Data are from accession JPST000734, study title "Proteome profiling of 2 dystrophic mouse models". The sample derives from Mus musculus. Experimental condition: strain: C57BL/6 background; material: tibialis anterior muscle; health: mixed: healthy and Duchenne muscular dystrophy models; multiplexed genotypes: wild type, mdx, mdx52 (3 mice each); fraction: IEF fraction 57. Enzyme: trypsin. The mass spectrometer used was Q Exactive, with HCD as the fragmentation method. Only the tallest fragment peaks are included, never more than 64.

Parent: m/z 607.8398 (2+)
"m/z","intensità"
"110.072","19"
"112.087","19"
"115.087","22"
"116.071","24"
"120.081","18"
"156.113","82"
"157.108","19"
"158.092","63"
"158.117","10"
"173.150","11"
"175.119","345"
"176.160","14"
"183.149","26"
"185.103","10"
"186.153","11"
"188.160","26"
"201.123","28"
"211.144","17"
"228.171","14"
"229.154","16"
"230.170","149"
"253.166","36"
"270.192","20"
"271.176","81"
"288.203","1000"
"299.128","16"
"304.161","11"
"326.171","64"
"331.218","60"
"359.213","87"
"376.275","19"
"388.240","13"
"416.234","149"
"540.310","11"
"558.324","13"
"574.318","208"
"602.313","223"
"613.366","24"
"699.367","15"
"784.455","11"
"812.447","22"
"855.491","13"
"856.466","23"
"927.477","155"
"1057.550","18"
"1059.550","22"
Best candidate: (tmt)-EGWPLDIR
Conf.: very high, 99%
Modifications: a TMT 6/10/11-plex tag on the N-terminus
Matched intensity: 86%
Bond coverage: 7 of 7
Source protein: Aconitate hydratase, mitochondrial (Aco2, Q99KI0)
Protein's organism: Mus musculus
Neutral mass: 1213.665 Da
Matched peaks: 112.087 imm. R-NH3, 157.108 y(1)-H2O, 158.092 y(1)-NH3, 175.119 y(1), 183.149 internal PL-CO, 211.144 internal PL, 230.170 cleaved tag, 270.192 y(2)-H2O, 271.176 y(2)-NH3, 288.203 y(2), 326.171 internal PLD, 331.218 a(1), 359.213 b(1), 388.240 a(2), 416.234 b(2), 574.318 a(3), 602.313 b(3), 613.366 y(5), 699.367 b(4), 784.455 a(5), 812.447 b(5), 856.466 y(7), 927.477 b(6)